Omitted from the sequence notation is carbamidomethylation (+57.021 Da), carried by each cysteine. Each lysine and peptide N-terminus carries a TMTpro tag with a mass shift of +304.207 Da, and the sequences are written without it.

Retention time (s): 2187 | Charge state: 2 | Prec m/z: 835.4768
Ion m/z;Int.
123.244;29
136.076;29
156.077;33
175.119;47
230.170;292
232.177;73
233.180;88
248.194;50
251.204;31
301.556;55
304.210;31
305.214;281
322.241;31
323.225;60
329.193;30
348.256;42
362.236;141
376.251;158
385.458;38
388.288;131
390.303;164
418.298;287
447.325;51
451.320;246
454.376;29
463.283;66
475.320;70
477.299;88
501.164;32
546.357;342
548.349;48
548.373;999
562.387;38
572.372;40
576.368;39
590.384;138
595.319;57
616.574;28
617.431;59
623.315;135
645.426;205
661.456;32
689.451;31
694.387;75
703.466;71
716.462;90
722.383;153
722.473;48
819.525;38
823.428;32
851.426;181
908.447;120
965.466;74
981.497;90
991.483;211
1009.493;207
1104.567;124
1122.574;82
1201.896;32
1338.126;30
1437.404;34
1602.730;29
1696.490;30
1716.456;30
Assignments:
451.320 y1
548.373 y2
661.456 y3
819.525 y5
362.236 b1
463.283 b2
623.315 b3
722.383 b4
851.426 b5
908.447 b6
1009.493 b7
1122.574 b8
991.483 b7-H2O
1104.567 b8-H2O
595.319 a3
694.387 a4
823.428 a5
981.497 a7
305.214 intact tag
Possible identities:
1. GTCVEGTIPK - 0.99
PTMs: only the fixed ones
Formula: C60[13C]14H126N14[15N]4O22S
Monoisotopic mass: 1668.9366 Da
Error: +1.5 ppm
Matched intensity: 49%
Backbone bonds with an ion: 9 of 9
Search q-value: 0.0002
Protein match: Ubiquitin carboxyl-terminal hydrolase 7 (Usp7, Q4VSI4)
Precursor neutral mass: 1668.939 Da

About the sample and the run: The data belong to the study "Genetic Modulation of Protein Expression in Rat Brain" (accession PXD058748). The biological material was derived from Rattus norvegicus. Experimental condition: material: whole brain. The protease here was trypsin. Fragment spectra were generated by HCD and measured on Orbitrap Fusion.